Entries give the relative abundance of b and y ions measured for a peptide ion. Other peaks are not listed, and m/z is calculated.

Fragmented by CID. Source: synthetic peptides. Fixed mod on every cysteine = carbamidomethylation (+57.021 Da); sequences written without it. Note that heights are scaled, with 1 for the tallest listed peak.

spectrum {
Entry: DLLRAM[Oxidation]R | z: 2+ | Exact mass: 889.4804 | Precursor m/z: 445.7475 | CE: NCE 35
175.119 -- 0.068 [y(1)]
229.118 -- 0.090 [b(2)]
275.150 -- 0.010 [y(4)^2]
285.174 -- 0.001 [b(5)^2]
322.154 -- 0.018 [y(2)]
342.202 -- 0.016 [b(3)]
388.234 -- 1.000 [y(6)^2]
393.191 -- 0.040 [y(3)]
498.303 -- 0.031 [b(4)]
549.293 -- 0.040 [y(4)]
569.341 -- 0.013 [b(5)]
662.377 -- 0.010 [y(5)]
716.376 -- 0.084 [b(6)]
775.461 -- 0.002 [y(6)]
}

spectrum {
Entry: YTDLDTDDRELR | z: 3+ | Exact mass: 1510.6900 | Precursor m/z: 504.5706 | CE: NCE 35
175.119 -- 0.006 [y(1)]
265.118 -- 0.105 [b(2)]
287.177 -- 0.017 [y(4)^2]
288.203 -- 0.035 [y(2)]
344.690 -- 0.162 [y(5)^2]
380.145 -- 0.021 [b(3)]
402.204 -- 0.005 [y(6)^2]
417.246 -- 0.002 [y(3)]
452.728 -- 0.073 [y(7)^2]
493.229 -- 0.036 [b(4)]
510.241 -- 0.013 [y(8)^2]
548.233 -- 0.001 [b(9)^2]
566.783 -- 0.068 [y(9)^2]
573.347 -- 0.005 [y(4)]
608.256 -- 0.016 [b(5)]
612.754 -- 0.010 [b(10)^2]
624.297 -- 1.000 [y(10)^2]
669.296 -- 0.001 [b(11)^2]
674.821 -- 0.261 [y(11)^2]
688.374 -- 0.003 [y(5)]
709.304 -- 0.001 [b(6)]
824.331 -- 0.022 [b(7)]
904.448 -- 0.001 [y(7)]
939.358 -- 0.001 [b(8)]
}

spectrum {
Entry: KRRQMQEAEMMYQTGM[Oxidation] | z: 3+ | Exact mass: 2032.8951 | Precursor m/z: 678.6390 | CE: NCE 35
221.156 -- 0.005 [b(3)^2]
223.075 -- 0.060 [y(2)]
285.185 -- 0.008 [b(4)^2]
285.203 -- 0.008 [b(2)]
324.122 -- 0.125 [y(3)]
414.735 -- 0.010 [b(6)^2]
441.304 -- 0.006 [b(3)]
452.181 -- 0.041 [y(4)]
479.256 -- 0.042 [b(7)^2]
514.775 -- 0.031 [b(8)^2]
569.363 -- 0.014 [b(4)]
579.296 -- 0.095 [b(9)^2]
615.244 -- 0.163 [y(5)]
644.816 -- 0.184 [b(10)^2]
700.404 -- 0.008 [b(5)]
710.336 -- 0.227 [b(11)^2]
746.285 -- 0.019 [y(6)]
791.868 -- 0.365 [b(12)^2]
828.462 -- 0.017 [b(6)]
855.897 -- 1.000 [b(13)^2]
875.357 -- 0.019 [y(14)^2]
877.325 -- 0.029 [y(7)]
906.421 -- 0.325 [b(14)^2]
934.932 -- 0.746 [b(15)^2]
953.407 -- 0.030 [y(15)^2]
957.505 -- 0.006 [b(7)]
1006.368 -- 0.010 [y(8)]
1028.542 -- 0.010 [b(8)]
1077.405 -- 0.009 [y(9)]
1157.584 -- 0.008 [b(9)]
1206.448 -- 0.004 [y(10)]
1334.506 -- 0.001 [y(11)]
1465.547 -- 0.001 [y(12)]
}

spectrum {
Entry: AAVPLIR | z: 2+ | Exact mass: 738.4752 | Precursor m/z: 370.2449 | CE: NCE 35
143.081 -- 0.058 [b(2)]
175.119 -- 0.006 [y(1)]
242.150 -- 0.401 [b(3)]
249.674 -- 0.131 [y(4)^2]
288.203 -- 0.006 [y(2)]
299.208 -- 0.296 [y(5)^2]
334.726 -- 0.003 [y(6)^2]
339.203 -- 0.004 [b(4)]
401.287 -- 0.007 [y(3)]
452.287 -- 0.005 [b(5)]
498.340 -- 1.000 [y(4)]
565.371 -- 0.021 [b(6)]
597.408 -- 0.098 [y(5)]
668.445 -- 0.002 [y(6)]
}

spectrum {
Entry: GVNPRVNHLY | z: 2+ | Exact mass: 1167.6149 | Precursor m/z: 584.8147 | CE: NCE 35
182.081 -- 0.041 [y(1)]
271.140 -- 0.013 [b(3)]
295.165 -- 0.045 [y(2)]
312.185 -- 0.003 [b(6)^2]
323.171 -- 0.001 [y(5)^2]
368.193 -- 0.007 [b(4)]
369.206 -- 0.003 [b(7)^2]
401.222 -- 0.001 [y(6)^2]
432.224 -- 0.025 [y(3)]
437.736 -- 0.412 [b(8)^2]
449.748 -- 0.033 [y(7)^2]
494.278 -- 1.000 [b(9)^2]
506.770 -- 0.092 [y(8)^2]
524.294 -- 0.014 [b(5)]
546.267 -- 0.013 [y(4)]
556.304 -- 0.021 [y(9)^2]
623.362 -- 0.014 [b(6)]
645.336 -- 0.006 [y(5)]
737.405 -- 0.036 [b(7)]
801.437 -- 0.001 [y(6)]
874.464 -- 0.152 [b(8)]
898.489 -- 0.049 [y(7)]
987.548 -- 0.022 [b(9)]
1012.532 -- 0.012 [y(8)]
}

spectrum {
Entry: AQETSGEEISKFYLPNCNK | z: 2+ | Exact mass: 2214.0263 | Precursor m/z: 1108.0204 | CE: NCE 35
329.146 -- 0.006 [b(3)]
421.186 -- 0.075 [y(3)]
430.193 -- 0.006 [b(4)]
517.225 -- 0.010 [b(5)]
535.229 -- 0.057 [y(4)]
574.247 -- 0.011 [b(6)]
592.300 -- 0.005 [y(9)^2]
632.282 -- 1.000 [y(5)]
654.309 -- 0.010 [b(12)^2]
692.358 -- 0.009 [y(11)^2]
703.289 -- 0.026 [b(7)]
735.841 -- 0.008 [b(13)^2]
745.366 -- 0.306 [y(6)]
792.383 -- 0.007 [b(14)^2]
821.401 -- 0.007 [y(13)^2]
832.332 -- 0.100 [b(8)]
849.911 -- 0.020 [y(14)^2]
893.427 -- 0.061 [y(15)^2]
897.931 -- 0.014 [b(16)^2]
908.429 -- 0.203 [y(7)]
943.951 -- 0.170 [y(16)^2]
945.416 -- 0.131 [b(9)]
977.946 -- 0.015 [b(17)^2]
1008.473 -- 0.129 [y(17)^2]
1032.448 -- 0.090 [b(10)]
1034.968 -- 0.023 [b(18)^2]
1055.498 -- 0.359 [y(8)]
1072.502 -- 0.055 [y(18)^2]
1160.543 -- 0.045 [b(11)]
1183.593 -- 0.112 [y(9)]
1270.625 -- 0.353 [y(10)]
1307.611 -- 0.147 [b(12)]
1383.709 -- 0.135 [y(11)]
1470.675 -- 0.291 [b(13)]
1512.752 -- 0.130 [y(12)]
1583.759 -- 0.802 [b(14)]
1641.794 -- 0.023 [y(13)]
1680.812 -- 0.016 [b(15)]
1698.816 -- 0.059 [y(14)]
1785.848 -- 0.048 [y(15)]
1794.854 -- 0.025 [b(16)]
1886.895 -- 0.008 [y(16)]
1954.885 -- 0.015 [b(17)]
}

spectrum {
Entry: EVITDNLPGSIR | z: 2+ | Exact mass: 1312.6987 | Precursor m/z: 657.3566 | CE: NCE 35
229.118 -- 0.044 [b(2)]
288.203 -- 0.027 [y(2)]
321.700 -- 0.001 [y(6)^2]
342.202 -- 0.035 [b(3)]
375.235 -- 0.017 [y(3)]
432.257 -- 0.036 [y(4)]
436.235 -- 0.001 [y(8)^2]
443.250 -- 0.021 [b(4)]
486.759 -- 0.052 [y(9)^2]
529.309 -- 1.000 [y(5)]
543.301 -- 0.246 [y(10)^2]
558.277 -- 0.035 [b(5)]
592.835 -- 0.003 [y(11)^2]
642.393 -- 0.091 [y(6)]
672.320 -- 0.024 [b(6)]
756.436 -- 0.118 [y(7)]
785.404 -- 0.225 [b(7)]
871.463 -- 0.129 [y(8)]
882.457 -- 0.007 [b(8)]
939.478 -- 0.005 [b(9)]
972.511 -- 0.267 [y(9)]
1026.510 -- 0.009 [b(10)]
1085.595 -- 0.084 [y(10)]
1139.594 -- 0.016 [b(11)]
1184.663 -- 0.001 [y(11)]
}

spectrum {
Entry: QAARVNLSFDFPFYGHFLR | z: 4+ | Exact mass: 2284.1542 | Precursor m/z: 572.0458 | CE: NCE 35
175.119 -- 0.052 [y(1)]
200.103 -- 0.017 [b(2)]
210.455 -- 0.004 [y(5)^3]
214.124 -- 0.023 [b(4)^2]
218.139 -- 0.010 [y(3)^2]
264.810 -- 0.002 [y(6)^3]
271.140 -- 0.015 [b(3)]
286.669 -- 0.159 [y(4)^2]
288.203 -- 0.078 [y(2)]
315.180 -- 0.096 [y(5)^2]
320.680 -- 0.007 [b(6)^2]
346.184 -- 0.041 [y(8)^3]
377.222 -- 0.039 [b(7)^2]
395.206 -- 0.029 [y(9)^3]
396.711 -- 0.217 [y(6)^2]
420.738 -- 0.046 [b(8)^2]
427.241 -- 0.018 [b(4)]
433.549 -- 0.022 [y(10)^3]
435.271 -- 0.134 [y(3)]
470.245 -- 0.084 [y(7)^2]
482.572 -- 0.362 [y(11)^3]
494.272 -- 0.059 [b(9)^2]
511.582 -- 0.147 [y(12)^3]
518.772 -- 0.835 [y(8)^2]
526.310 -- 0.050 [b(5)]
549.277 -- 0.113 [y(13)^3]
551.786 -- 0.170 [b(10)^2]
572.330 -- 0.023 [y(4)]
587.291 -- 0.019 [y(14)^3]
592.306 -- 1.000 [y(9)^2]
617.637 -- 0.238 [b(16)^3]
620.314 -- 0.040 [y(15)^3]
625.320 -- 0.047 [b(11)^2]
629.352 -- 0.466 [y(5)]
640.353 -- 0.064 [b(6)]
649.819 -- 0.809 [y(10)^2]
666.660 -- 0.014 [b(17)^3]
672.348 -- 0.045 [y(16)^3]
704.355 -- 0.124 [b(18)^3]
719.706 -- 0.130 [y(18)^3]
723.354 -- 0.992 [y(11)^2]
747.380 -- 0.036 [b(13)^2]
753.437 -- 0.044 [b(7)]
766.870 -- 0.648 [y(12)^2]
792.415 -- 0.372 [y(6)]
823.412 -- 0.231 [y(13)^2]
840.469 -- 0.022 [b(8)]
857.423 -- 0.006 [b(15)^2]
880.433 -- 0.010 [y(14)^2]
929.967 -- 0.007 [y(15)^2]
939.484 -- 0.107 [y(7)]
987.537 -- 0.001 [b(9)]
999.487 -- 0.004 [b(17)^2]
1008.018 -- 0.006 [y(16)^2]
1036.536 -- 0.054 [y(8)]
1043.536 -- 0.003 [y(17)^2]
1102.564 -- 0.002 [b(10)]
1298.632 -- 0.002 [y(10)]
1445.700 -- 0.001 [y(11)]
}

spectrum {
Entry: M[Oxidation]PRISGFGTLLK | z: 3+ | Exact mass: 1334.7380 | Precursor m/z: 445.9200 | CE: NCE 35
147.113 -- 0.062 [y(1)]
187.144 -- 0.014 [y(3)^2]
201.102 -- 0.033 [b(3)^2]
237.668 -- 0.041 [y(4)^2]
245.095 -- 0.023 [b(2)]
257.644 -- 0.097 [b(4)^2]
260.197 -- 0.080 [y(2)]
266.179 -- 0.067 [y(5)^2]
301.160 -- 0.248 [b(5)^2]
329.671 -- 0.144 [b(6)^2]
339.713 -- 0.221 [y(6)^2]
368.224 -- 0.120 [y(7)^2]
373.281 -- 0.119 [y(3)]
401.197 -- 0.080 [b(3)]
411.740 -- 0.083 [y(8)^2]
431.716 -- 0.080 [b(8)^2]
468.282 -- 0.026 [y(9)^2]
474.329 -- 0.159 [y(4)]
482.239 -- 0.043 [b(9)^2]
514.281 -- 0.189 [b(4)]
531.350 -- 1.000 [y(5)]
538.781 -- 0.055 [b(10)^2]
546.332 -- 0.087 [y(10)^2]
594.859 -- 0.837 [y(11)^2]
595.324 -- 0.837 [b(11)^2]
601.313 -- 0.138 [b(5)]
658.334 -- 0.317 [b(6)]
678.419 -- 0.170 [y(6)]
735.440 -- 0.267 [y(7)]
805.403 -- 0.050 [b(7)]
822.472 -- 0.059 [y(8)]
862.424 -- 0.010 [b(8)]
935.556 -- 0.004 [y(9)]
963.472 -- 0.010 [b(9)]
1076.556 -- 0.011 [b(10)]
}

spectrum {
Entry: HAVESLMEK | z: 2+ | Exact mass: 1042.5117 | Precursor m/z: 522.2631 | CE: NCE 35
147.113 -- 0.004 [y(1)]
209.103 -- 0.403 [b(2)]
219.111 -- 0.004 [b(4)^2]
260.644 -- 0.003 [y(4)^2]
276.155 -- 0.057 [y(2)]
304.160 -- 0.003 [y(5)^2]
308.172 -- 0.072 [b(3)]
319.169 -- 0.003 [b(6)^2]
384.689 -- 0.007 [b(7)^2]
407.196 -- 0.073 [y(3)]
418.215 -- 0.002 [y(7)^2]
437.214 -- 0.079 [b(4)]
449.210 -- 0.006 [b(8)^2]
453.734 -- 0.003 [y(8)^2]
524.246 -- 0.001 [b(5)]
607.312 -- 0.138 [y(5)]
637.330 -- 0.129 [b(6)]
736.355 -- 0.286 [y(6)]
768.371 -- 0.214 [b(7)]
835.423 -- 1.000 [y(7)]
897.413 -- 0.219 [b(8)]
906.460 -- 0.516 [y(8)]
}

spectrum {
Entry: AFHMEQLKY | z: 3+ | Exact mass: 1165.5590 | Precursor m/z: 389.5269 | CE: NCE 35
178.589 -- 0.003 [b(3)^2]
182.081 -- 0.156 [y(1)]
212.134 -- 0.027 [y(3)^2]
219.113 -- 0.040 [b(2)]
244.110 -- 0.035 [b(4)^2]
276.163 -- 0.046 [y(4)^2]
308.631 -- 0.218 [b(5)^2]
310.176 -- 0.163 [y(2)]
340.684 -- 0.022 [y(5)^2]
356.172 -- 0.153 [b(3)]
372.660 -- 0.320 [b(6)^2]
406.205 -- 0.075 [y(6)^2]
423.260 -- 0.580 [y(3)]
429.202 -- 0.035 [b(7)^2]
474.734 -- 0.445 [y(7)^2]
487.212 -- 0.051 [b(4)]
493.250 -- 0.084 [b(8)^2]
548.268 -- 1.000 [y(8)^2]
551.319 -- 0.214 [y(4)]
616.255 -- 0.105 [b(5)]
680.361 -- 0.029 [y(5)]
744.313 -- 0.052 [b(6)]
811.402 -- 0.018 [y(6)]
857.397 -- 0.078 [b(7)]
}

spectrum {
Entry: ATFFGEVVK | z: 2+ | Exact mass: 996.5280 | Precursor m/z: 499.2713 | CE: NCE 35
147.113 -- 0.041 [y(1)]
173.092 -- 0.171 [b(2)]
246.181 -- 0.072 [y(2)]
266.160 -- 0.007 [y(5)^2]
320.160 -- 0.055 [b(3)]
345.250 -- 0.065 [y(3)]
413.229 -- 1.000 [y(7)^2]
463.753 -- 0.083 [y(8)^2]
467.229 -- 0.208 [b(4)]
474.292 -- 0.047 [y(4)]
524.250 -- 0.017 [b(5)]
531.314 -- 0.571 [y(5)]
653.293 -- 0.039 [b(6)]
678.382 -- 0.529 [y(6)]
752.361 -- 0.067 [b(7)]
825.451 -- 0.742 [y(7)]
851.430 -- 0.173 [b(8)]
926.498 -- 0.009 [y(8)]
}

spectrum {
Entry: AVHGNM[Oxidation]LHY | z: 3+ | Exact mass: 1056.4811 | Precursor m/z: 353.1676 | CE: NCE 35
160.074 -- 0.002 [y(2)^2]
171.113 -- 0.116 [b(2)]
182.081 -- 0.242 [y(1)]
183.100 -- 0.146 [b(4)^2]
216.616 -- 0.018 [y(3)^2]
240.122 -- 0.100 [b(5)^2]
290.133 -- 0.304 [y(4)^2]
308.172 -- 0.233 [b(3)]
313.639 -- 0.325 [b(6)^2]
319.140 -- 0.332 [y(2)]
347.155 -- 0.319 [y(5)^2]
365.193 -- 0.017 [b(4)]
370.181 -- 0.009 [b(7)^2]
375.666 -- 0.054 [y(6)^2]
432.224 -- 1.000 [y(3)]
438.711 -- 0.471 [b(8)^2]
444.195 -- 0.419 [y(7)^2]
479.236 -- 0.221 [b(5)]
493.729 -- 0.510 [y(8)^2]
579.260 -- 0.123 [y(4)]
626.271 -- 0.044 [b(6)]
693.302 -- 0.007 [y(5)]
739.356 -- 0.030 [b(7)]
750.324 -- 0.016 [y(6)]
}